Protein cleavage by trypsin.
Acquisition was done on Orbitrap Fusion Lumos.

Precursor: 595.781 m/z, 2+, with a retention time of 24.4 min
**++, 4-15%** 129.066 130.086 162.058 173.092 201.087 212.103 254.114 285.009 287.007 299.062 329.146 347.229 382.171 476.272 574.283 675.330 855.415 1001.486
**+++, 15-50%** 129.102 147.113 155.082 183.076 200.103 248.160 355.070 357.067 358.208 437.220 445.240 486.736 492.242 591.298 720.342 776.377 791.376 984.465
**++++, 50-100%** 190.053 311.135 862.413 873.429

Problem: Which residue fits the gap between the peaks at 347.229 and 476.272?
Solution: A residue mass of 129.043, that of glutamate (E), matches the observed gap of 129.043.

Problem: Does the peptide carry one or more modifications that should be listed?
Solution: No, nothing to report.

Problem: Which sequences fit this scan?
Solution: EAQAAEDEVTK, secure

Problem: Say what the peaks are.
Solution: 129.102 is y1-H2O, 130.086 is y1-NH3, 147.113 is y1, 173.092 is a2, 183.076 is b2-H2O, 200.103 is int. AQ, 201.087 is b2, 248.160 is y2, 311.135 is b3-H2O, 329.146 is b3, 347.229 is y3, 382.171 is b4-H2O, 476.272 is y4, 486.736 is y9-H2O(2+), 591.298 is y5, 720.342 is y6, 791.376 is y7, 862.413 is y8

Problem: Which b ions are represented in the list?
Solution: b2 and b3.